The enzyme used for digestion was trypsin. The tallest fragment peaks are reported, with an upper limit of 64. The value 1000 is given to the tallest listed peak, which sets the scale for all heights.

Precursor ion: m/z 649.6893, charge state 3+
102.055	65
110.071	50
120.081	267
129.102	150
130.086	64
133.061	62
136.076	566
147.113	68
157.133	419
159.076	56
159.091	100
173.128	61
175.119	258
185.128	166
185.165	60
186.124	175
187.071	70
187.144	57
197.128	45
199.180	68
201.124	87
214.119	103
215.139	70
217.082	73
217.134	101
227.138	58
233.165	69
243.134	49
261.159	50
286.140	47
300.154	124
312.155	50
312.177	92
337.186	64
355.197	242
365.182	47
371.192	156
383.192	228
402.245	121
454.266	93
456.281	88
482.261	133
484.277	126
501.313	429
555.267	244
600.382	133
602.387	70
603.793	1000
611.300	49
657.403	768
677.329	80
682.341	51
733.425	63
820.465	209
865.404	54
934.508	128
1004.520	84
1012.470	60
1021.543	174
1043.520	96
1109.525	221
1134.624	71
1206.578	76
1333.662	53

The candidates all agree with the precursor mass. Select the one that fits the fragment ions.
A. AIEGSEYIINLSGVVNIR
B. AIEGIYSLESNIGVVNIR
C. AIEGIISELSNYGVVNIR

Choose C, AIEGIISELSNYGVVNIR.

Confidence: 99%
Peak annotations:
| m/z | ion |
|---|---|
| 102.055 | E immonium |
| 136.076 | Y immonium |
| 157.133 | a2+ |
| 159.076 | int EG-CO |
| 173.128 | int IS-CO |
| 175.119 | y1+ |
| 185.128 | b2+ |
| 186.124 | int VN-CO |
| 187.071 | int EG |
| 201.124 | int IS |
| 214.119 | int VN |
| 215.139 | int IE-CO |
| 217.082 | int SE |
| 243.134 | int IE |
| 300.154 | int IEG |
| 371.192 | b4+ |
| 402.245 | y3+ |
| 456.281 | a5+ |
| 484.277 | b5+ |
| 501.313 | y4+ |
| 600.382 | y5+ |
| 657.403 | y6+ |
| 820.465 | y7+ |
| 934.508 | y8+ |
| 1004.520 | y9-NH3+ |
| 1021.543 | y9+ |
| 1134.624 | y10+ |
| 1333.662 | y12-NH3+ |